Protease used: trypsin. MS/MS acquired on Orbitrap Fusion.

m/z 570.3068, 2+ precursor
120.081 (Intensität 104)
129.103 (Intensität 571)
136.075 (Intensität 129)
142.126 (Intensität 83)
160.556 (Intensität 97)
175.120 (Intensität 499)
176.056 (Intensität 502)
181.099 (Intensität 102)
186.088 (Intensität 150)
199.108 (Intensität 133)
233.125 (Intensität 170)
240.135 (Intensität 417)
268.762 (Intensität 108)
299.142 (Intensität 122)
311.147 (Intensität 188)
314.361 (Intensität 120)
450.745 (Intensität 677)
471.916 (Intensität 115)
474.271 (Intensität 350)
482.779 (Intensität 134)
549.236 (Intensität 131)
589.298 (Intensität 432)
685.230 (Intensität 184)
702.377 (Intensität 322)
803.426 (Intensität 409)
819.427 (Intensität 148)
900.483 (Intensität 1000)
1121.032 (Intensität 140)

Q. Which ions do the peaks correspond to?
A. 175.120 y_1 +R | 474.271 y_4 +AID | 589.298 y_5 +D | 702.377 y_6 +L | 803.426 y_7 +T | 900.483 y_8 +P | 450.745 y_8^2 | 240.135 b_2 +[-17.0265]-QK | 181.099 int. PT-18 | 199.108 int. PT

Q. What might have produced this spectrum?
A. [-17.0265]-QKPTLDAIDR 0.99

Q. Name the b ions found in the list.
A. b2.

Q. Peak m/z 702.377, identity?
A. m/z 702.377 is assigned as y_6, that is, the last 6 residues (LDAIDR), charge 1+.